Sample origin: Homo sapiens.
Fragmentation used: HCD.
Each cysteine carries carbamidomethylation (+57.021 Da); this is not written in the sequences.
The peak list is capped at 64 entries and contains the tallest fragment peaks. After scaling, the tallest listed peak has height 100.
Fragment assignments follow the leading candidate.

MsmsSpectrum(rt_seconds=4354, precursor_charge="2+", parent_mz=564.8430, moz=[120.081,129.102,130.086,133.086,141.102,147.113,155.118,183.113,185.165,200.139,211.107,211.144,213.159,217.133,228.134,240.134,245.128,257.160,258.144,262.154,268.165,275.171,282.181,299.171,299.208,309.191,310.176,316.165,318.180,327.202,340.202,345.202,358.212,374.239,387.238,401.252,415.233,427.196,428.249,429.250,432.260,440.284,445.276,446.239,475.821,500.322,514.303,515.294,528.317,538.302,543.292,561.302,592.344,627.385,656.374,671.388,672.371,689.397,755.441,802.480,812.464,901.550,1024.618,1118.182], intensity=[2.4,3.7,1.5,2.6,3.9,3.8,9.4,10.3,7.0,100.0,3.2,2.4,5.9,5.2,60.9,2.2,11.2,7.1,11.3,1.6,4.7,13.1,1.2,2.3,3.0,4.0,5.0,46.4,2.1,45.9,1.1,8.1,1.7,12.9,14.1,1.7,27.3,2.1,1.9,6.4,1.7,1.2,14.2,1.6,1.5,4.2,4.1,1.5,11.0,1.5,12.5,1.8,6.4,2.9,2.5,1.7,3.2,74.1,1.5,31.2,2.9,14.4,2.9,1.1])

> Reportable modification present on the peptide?
Negative.

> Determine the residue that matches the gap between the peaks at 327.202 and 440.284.
A residue mass of 113.084, that of leucine or isoleucine (L/I), matches the observed gap of 113.082.

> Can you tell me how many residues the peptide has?
Number of residues: 10.

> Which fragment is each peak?
m/z 200.139: a2+
m/z 689.397: y6+
m/z 228.134: b2+
m/z 316.165: int PFA
m/z 327.202: b3+
m/z 802.480: y7+
m/z 415.233: int PFAV
m/z 901.550: y8+
m/z 445.276: y4+
m/z 275.171: y2+
m/z 374.239: y3+
m/z 543.292: int PFAVQ
m/z 258.144: y2-NH3+
m/z 245.128: int PF
m/z 345.202: y6++
m/z 257.160: y2-H2O+
m/z 185.165: int LV-CO
m/z 592.344: y5+
m/z 429.250: int IPFA
m/z 213.159: int LV
m/z 217.133: int PF-CO
m/z 310.176: b3-NH3+
m/z 309.191: b3-H2O+
m/z 147.113: y1+
m/z 129.102: y1-H2O+
m/z 211.107: b2-NH3+
m/z 672.371: y6-NH3+
m/z 299.208: a3+
m/z 120.081: imm F
m/z 211.144: int IP
m/z 299.171: int AVQ
m/z 318.180: int FAV
m/z 428.249: y4-NH3+
m/z 358.212: int IPF
m/z 446.239: int FAVQ
m/z 130.086: y1-NH3+
m/z 755.441: b7+
m/z 440.284: b4+

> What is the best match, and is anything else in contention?
- NLVIPFAVQK: 0.99

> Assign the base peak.
The peak at m/z 200.139 is assigned to a2+, which represents the first 2 residues (NL), charge 1+, minus CO.

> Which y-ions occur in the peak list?
y1, y2, y3, y4, y5, y6, y7 and y8.

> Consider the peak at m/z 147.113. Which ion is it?
The peak at m/z 147.113 is assigned to y1+, which represents the last residue (K), charge 1+.